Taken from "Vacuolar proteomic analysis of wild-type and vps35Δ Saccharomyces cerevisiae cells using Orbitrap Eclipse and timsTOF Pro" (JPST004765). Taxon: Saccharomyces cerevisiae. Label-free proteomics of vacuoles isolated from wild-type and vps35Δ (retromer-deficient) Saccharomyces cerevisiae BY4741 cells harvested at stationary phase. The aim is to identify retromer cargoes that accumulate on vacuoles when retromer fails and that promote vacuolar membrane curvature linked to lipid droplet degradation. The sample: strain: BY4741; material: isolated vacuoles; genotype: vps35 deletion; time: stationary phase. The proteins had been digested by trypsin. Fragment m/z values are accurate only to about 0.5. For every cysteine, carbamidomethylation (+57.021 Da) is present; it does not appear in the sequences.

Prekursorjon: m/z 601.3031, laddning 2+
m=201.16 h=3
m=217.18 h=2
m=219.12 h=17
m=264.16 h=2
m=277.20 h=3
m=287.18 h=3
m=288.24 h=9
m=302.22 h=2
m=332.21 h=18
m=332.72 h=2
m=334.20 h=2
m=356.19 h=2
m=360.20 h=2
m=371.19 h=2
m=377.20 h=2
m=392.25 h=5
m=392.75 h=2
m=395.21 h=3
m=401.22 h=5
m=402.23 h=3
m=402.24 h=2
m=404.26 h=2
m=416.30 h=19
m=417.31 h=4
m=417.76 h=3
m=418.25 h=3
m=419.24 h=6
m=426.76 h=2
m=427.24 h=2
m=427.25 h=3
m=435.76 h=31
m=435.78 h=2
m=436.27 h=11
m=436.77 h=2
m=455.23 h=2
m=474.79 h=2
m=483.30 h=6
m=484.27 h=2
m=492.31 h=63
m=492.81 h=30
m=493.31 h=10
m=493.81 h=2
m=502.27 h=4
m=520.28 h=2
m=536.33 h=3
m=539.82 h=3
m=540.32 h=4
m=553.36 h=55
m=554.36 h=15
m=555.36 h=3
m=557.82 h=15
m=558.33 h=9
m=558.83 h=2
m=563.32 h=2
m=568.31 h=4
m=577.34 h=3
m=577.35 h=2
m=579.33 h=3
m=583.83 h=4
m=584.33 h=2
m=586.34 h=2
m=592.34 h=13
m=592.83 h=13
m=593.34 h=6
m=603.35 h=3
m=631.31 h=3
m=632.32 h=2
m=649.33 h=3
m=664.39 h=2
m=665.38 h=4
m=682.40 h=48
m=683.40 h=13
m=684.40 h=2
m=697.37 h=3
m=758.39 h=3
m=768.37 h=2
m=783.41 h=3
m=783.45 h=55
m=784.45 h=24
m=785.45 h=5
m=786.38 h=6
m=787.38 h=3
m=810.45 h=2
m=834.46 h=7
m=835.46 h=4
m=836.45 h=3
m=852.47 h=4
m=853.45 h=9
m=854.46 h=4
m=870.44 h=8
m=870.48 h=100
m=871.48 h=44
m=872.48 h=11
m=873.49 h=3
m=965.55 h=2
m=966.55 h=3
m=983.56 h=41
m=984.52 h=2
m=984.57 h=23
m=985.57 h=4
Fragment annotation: y7 = 870.48, y8^2+ = 492.31, y6 = 783.45, y4 = 553.36, y5 = 682.40, y7 isotope = 871.48, y8 = 983.56, y7^2+ = 435.76, y6 isotope = 784.45, y3 = 416.30, b3 = 332.21, b2 = 219.12, y4 isotope = 554.36, y9^2+ = 557.82, y5 isotope = 683.40, precursor-18^2+ = 592.34, y2 = 288.24, y7-17 = 853.45, b4 = 419.24, b7 = 786.38, b4-18 = 401.22, y7-17 isotope = 854.46, b5-18 = 502.27, y5-17 = 665.38, y3 isotope = 417.31, y7-18 = 852.47, b2-18 = 201.16, b7 isotope = 787.38, b6 = 649.33, y4-17 = 536.33, b6-18 = 631.31, y8-17 = 966.55, a7 = 758.39, y8 isotope = 984.52, b7-18 = 768.37, b5 = 520.28
Best match: SMLSTEHQLR
ID confidence: 99%
PTMs: none; Calculated mass: 1200.5921 Da; From protein: Meiotic sister chromatid recombination protein 1 (MSC1, Q03104); Residues: 360-369; Measured neutral mass: 1200.592 Da; Peptide ends: one end was not made by the enzyme; Residues the ladder does not order: L9-R10